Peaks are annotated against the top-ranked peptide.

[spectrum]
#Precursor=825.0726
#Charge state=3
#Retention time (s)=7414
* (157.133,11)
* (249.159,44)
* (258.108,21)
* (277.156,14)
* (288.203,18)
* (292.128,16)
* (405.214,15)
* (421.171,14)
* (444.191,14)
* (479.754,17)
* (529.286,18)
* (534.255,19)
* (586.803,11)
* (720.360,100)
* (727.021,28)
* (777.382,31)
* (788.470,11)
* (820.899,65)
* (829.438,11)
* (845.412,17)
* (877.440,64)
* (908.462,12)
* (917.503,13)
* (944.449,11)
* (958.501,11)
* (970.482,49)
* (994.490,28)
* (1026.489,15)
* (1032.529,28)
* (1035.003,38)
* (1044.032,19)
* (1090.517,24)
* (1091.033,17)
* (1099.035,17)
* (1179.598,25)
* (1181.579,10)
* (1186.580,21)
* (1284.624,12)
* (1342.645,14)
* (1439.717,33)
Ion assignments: 288.203 is y2 +LR; 788.470 is y7; 917.503 is y8 +E; 1032.529 is y9 +D; 1179.598 is y10 +F; 1439.717 is y12 +PY; 720.360 is y12++; 777.382 is y13++ +N; 820.899 is y14++ +S; 877.440 is y15++ +L; 970.482 is y16++ +W; 1035.003 is y17++ +E; 1099.035 is y18++ +Q; 277.156 is b2 +IY; 405.214 is b3 +Q; 534.255 is b4 +E; 1026.489 is y17-NH3++; 1090.517 is y18-NH3++; 249.159 is a2; 258.108 is internal QE; 292.128 is internal YQ; 421.171 is internal YQE
Proposed peptide: IYQEWLSNPYFDEATKAELR
Probability: 99%
Modified residues: none | Chemical formula: C114H165N27O35 | Theoretical neutral mass: 2472.1961 Da | Precursor mass error: -0.1 ppm | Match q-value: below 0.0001 | Precursor neutral mass: 2472.196 Da | Order taken from the database: I1-Y2, P9-Y10, A14-E18, L19-R20

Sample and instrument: Conditions of this sample: material: cell lysate; treatment: vehicle (DMSO); time: 4 h. Proteins were proteolysed with trypsin. The instrument used was Orbitrap Fusion.